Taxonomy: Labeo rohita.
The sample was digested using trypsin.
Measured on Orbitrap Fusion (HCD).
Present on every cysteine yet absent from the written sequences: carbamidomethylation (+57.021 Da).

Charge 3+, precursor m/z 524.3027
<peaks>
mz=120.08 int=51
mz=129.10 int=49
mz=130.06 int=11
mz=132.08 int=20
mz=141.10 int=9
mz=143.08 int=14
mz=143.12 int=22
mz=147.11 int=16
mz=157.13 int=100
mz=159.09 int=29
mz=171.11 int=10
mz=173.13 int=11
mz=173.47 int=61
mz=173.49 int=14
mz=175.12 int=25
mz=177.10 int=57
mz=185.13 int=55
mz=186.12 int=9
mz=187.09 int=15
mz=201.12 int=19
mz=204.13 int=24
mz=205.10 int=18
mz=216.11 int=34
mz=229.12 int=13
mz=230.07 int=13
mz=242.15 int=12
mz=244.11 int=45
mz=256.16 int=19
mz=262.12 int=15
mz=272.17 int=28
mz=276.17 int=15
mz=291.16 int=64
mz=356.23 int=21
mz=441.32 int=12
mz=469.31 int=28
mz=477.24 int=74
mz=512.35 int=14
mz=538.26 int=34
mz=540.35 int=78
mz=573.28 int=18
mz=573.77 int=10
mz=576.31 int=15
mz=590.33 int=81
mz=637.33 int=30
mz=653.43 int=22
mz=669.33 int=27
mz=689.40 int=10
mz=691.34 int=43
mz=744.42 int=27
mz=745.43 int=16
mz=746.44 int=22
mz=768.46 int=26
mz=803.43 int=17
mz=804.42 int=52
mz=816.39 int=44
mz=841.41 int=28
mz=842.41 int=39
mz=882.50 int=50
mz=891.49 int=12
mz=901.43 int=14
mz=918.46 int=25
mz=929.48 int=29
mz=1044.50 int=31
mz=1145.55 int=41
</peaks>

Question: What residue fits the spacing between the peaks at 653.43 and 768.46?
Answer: They sit 115.03 apart, and that matches aspartate (D) (residue mass 115.03).

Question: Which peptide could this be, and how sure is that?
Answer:
* KGGIIAIDNVLWSGK [99%]

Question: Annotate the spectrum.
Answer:
y1 147.11
y2 204.13
y3 291.16
y4 477.24
y5 590.33
y6 689.40
y7 803.43
y8 918.46
b2 186.12
b4 356.23
b5 469.31
b6 540.35
b7 653.43
b8 768.46
b9 882.50
y1-H2O 129.10
y8-NH3 901.43
a5 441.32
a6 512.35
W immonium 159.09
Probably co-isolated: ALAAVTDLFEEHVR, 3+, precursor 524.28. Ions: y1 175.12, b2 185.13, b3 256.16, y5 669.33, y6 816.39, y7 929.48, y8 1044.50, y9 1145.55